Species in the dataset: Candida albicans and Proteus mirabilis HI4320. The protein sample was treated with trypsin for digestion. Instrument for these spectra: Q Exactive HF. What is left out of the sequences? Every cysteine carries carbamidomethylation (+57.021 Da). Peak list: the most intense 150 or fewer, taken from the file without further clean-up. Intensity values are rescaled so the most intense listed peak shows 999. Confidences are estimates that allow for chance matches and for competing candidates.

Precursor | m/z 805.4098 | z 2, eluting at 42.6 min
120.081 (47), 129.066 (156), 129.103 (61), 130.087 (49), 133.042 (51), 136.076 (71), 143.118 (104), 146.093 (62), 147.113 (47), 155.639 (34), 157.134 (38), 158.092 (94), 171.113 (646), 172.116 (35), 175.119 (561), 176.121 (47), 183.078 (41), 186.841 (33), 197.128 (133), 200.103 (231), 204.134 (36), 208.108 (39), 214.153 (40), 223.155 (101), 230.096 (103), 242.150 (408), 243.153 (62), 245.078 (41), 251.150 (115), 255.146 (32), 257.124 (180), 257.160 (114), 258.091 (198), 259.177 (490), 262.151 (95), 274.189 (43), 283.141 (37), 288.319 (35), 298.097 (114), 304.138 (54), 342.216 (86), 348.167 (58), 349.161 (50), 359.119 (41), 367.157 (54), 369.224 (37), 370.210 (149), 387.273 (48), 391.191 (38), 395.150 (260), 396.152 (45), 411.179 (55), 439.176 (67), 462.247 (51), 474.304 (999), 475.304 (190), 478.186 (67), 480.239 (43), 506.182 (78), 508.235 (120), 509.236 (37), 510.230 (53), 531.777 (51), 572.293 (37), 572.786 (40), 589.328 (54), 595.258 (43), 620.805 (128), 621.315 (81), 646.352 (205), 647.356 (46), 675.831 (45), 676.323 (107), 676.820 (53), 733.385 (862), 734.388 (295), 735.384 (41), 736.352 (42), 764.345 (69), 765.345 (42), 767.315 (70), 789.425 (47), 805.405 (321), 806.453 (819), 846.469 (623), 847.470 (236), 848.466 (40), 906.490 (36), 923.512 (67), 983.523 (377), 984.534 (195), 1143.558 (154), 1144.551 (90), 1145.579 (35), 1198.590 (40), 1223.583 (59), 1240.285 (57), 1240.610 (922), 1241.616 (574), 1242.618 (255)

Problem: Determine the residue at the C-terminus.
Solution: R = arginine.

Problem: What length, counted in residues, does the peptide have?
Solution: 15 residues long.

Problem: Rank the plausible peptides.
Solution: LGAQPCHLSGDSLVR
Match probability: 99%

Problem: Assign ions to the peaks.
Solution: 175.119 (y1), 274.189 (y2), 387.273 (y3), 474.304 (y4), 589.328 (y5), 646.352 (y6), 733.385 (y7), 846.469 (y8), 983.523 (y9), 1143.558 (y10), 1240.610 (y11), 620.805 (y11++), 171.113 (b2), 242.150 (b3), 370.210 (b4), 764.345 (b7), 158.092 (y1-NH3), 257.160 (y2-NH3), 1223.583 (y11-NH3), 675.831 (y12-H2O++), 676.323 (y12-NH3++), 143.118 (a2), 214.153 (a3), 342.216 (a4), 736.352 (a7), 805.405 (p++), 129.066 (int GA), 200.103 (int AQ), 223.155 (int HL-CO), 230.096 (int PC-CO), 251.150 (int HL), 257.124 (int GAQ), 258.091 (int PC), 298.097 (int CH), 395.150 (int PCH), 411.179 (int CHL), 508.235 (int PCHL), 133.042 (imm C(cam)), 172.116 (b2 13C), 176.121 (y1 13C), 243.153 (b3 13C), 396.152 (int PCH 13C), 475.304 (y4 13C), 509.236 (int PCHL 13C), 647.356 (y6 13C), 676.820 (y12-NH3++ 13C), 734.388 (y7 13C), 765.345 (b7 13C), 847.470 (y8 13C), 848.466 (y8 13C2), 984.534 (y9 13C), 1241.616 (y11 13C), 1242.618 (y11 13C2)